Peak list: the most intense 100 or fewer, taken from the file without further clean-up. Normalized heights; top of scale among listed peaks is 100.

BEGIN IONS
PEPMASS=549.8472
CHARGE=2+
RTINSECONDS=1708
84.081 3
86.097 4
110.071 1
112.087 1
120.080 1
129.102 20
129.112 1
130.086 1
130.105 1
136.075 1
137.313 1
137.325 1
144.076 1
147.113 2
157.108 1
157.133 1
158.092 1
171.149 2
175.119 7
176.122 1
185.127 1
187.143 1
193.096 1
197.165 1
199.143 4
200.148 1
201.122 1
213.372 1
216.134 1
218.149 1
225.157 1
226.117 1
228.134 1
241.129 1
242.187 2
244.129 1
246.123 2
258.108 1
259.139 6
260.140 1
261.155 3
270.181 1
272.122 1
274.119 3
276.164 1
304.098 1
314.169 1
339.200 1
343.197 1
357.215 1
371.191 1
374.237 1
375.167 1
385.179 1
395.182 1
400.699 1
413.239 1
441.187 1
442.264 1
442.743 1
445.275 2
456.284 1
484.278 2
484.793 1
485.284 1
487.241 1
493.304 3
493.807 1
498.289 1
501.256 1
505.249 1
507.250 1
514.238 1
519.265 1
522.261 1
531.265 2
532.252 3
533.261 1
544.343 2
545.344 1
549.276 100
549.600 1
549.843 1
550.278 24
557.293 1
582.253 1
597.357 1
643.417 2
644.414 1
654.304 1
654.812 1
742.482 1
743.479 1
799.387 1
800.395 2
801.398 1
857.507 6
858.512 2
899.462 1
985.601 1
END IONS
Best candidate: IKDVVVAINK (confidence 99%)
Modifications: none
Elemental formula: C50H91N13O14
Error: -0.9 ppm
Precursor neutral mass: 1097.680 Da
Residues the ladder does not order: none
Interpreted peaks: y1-H2O (129.102), y8 (857.507), immonium L/I (86.097), y9++ (493.304), immonium K-NH3 (84.081), y2 (261.155), b2 (242.187), y8 isotope (858.512), y1 (147.113), y6 (643.417), y5 (544.343), y4 (445.275), b3 (357.215), y7 (742.482), y9++ isotope (493.807), y2-NH3 (244.129), y3 (374.237), prec++ (549.843), DVV internal (314.169), DVVV internal (413.239), y1-NH3 (130.086), b4 (456.284), y9-NH3++ (484.793), y1-H2O isotope (130.105), KDVV internal (442.264), y7 isotope (743.479), y6 isotope (644.414), VVA internal (270.181), y5 isotope (545.344), y9 (985.601), b2-NH3 (225.157), b3-H2O (339.200), KDV internal (343.197)

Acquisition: Organism(s): Maribacter sp. MAR_2009_72. Sample conditions: strain: MAR_2009_72 (DSM 29384); material: cells; medium: HaHa_100V with 0.3 g/L casamino acids; treatment: galactose; dose: 2 g/L; time: harvest at OD600 0.25. enzyme=trypsin. The peptide ions were fragmented by HCD; the mass spectrometer was Q Exactive HF.